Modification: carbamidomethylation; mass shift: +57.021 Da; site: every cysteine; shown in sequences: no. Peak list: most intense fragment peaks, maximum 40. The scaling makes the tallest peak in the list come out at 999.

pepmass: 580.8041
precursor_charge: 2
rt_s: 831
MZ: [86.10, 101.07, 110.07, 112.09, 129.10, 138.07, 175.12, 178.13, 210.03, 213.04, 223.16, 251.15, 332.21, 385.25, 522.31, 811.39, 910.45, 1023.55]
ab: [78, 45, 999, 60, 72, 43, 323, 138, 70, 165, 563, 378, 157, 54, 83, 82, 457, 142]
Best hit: HLVCEHPLR, very strong, 99%
Elemental formula: C50H81N17O13S | Source protein: Isoleucine--tRNA ligase (ileS, A0A1I7NLR8) | Position in protein: 353-361 | Precursor neutral mass: 1159.594 Da
Matched peaks: y1 (175.12), y3 (385.25), y4 (522.31), y6 (811.39), y7 (910.45), y8 (1023.55), b2 (251.15), b3-H2O (332.21), a2 (223.16), imm(L/I) (86.10), imm(H) (110.07), imm(R-NH3) (112.09)

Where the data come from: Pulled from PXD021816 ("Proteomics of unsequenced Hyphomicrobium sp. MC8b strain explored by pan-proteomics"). Species: Hyphomicrobium sp. MC8b. Experimental condition: strain: MC8b; material: cells; medium: mineral minimal medium; time: exponential phase; genome: PRJEB40967. Digestion of the proteins employed trypsin. The mass spectrometer was Q Exactive HF.